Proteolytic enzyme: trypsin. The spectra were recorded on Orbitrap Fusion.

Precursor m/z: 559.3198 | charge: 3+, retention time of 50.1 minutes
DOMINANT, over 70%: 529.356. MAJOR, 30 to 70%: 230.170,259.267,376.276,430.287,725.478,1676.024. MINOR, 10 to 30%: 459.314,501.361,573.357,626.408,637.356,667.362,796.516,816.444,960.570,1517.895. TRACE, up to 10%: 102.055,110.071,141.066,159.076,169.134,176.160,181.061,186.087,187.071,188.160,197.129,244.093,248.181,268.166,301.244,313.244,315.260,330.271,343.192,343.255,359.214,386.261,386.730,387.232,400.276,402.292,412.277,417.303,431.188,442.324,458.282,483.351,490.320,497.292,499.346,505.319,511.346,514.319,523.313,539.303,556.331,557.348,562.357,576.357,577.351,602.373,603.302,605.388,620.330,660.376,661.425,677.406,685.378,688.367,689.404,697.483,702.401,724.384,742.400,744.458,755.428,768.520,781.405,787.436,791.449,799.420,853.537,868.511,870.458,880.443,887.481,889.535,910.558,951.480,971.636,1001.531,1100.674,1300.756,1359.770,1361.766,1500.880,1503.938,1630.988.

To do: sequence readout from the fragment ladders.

A precursor at m/z 559.3198 with charge 3+ means a neutral mass of 1674.938 Da.

y ions: C-terminus first, starting mass water plus a proton (19.018):
y1 376.276: +357.258 = K(+229.16)
y2 523.313: +147.037 = M(+15.99)
y3 637.356: +114.043 = N
y? 880.443: +243.087 = a mass that would fit D + Q, or E + N, or G + W
y? 951.480: +71.037 = A
Taking the last y ion from MH+ leaves 724.46 = a gap (residues unknown)

The b series goes from the N-terminus, and its starting value is a proton (1.007):
b1 343.255: +342.248 = L/I with the terminal +229.16
b2 430.287: +87.032 = S
b3 529.356: +99.069 = V
b4 626.408: +97.052 = P
b5 725.478: +99.070 = V
b6 796.516: +71.038 = A
b7 853.537: +57.021 = G
b8 910.558: +57.021 = G

Across the two ladders, b 910.558 to the complement of y 637.356: 129.04 = E

Peptide: (tmt)-LSVPVAGGENM(ox)K(tmt) | calculated mass: 1674.938 Da. The mass differences alone cannot distinguish L from I.

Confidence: 0.99
Matched peaks: {"y1": 376.276, "y2": 523.313, "y3": 637.356, "y6": 880.443, "y7": 951.480, "b1": 343.255, "b2": 430.287, "b3": 529.356, "b4": 626.408, "b5": 725.478, "b6": 796.516, "b7": 853.537, "b8": 910.558, "y2-CH4SO": 459.314, "y3-CH4SO": 573.357, "y3-NH3": 620.330, "y4-CH4SO": 702.401, "y6-CH4SO": 816.444, "y7-CH4SO": 887.481, "b2-H2O": 412.277, "b3-H2O": 511.346, "a1": 315.260, "a2": 402.292, "a3": 501.361, "a5": 697.483, "a6": 768.520, "GE-CO internal": 159.076, "VP-CO internal": 169.134, "AGG internal": 186.087, "GE internal": 187.071, "VP internal": 197.129, "EN internal": 244.093, "PVA internal": 268.166, "immonium E": 102.055, "intact tag": 230.170}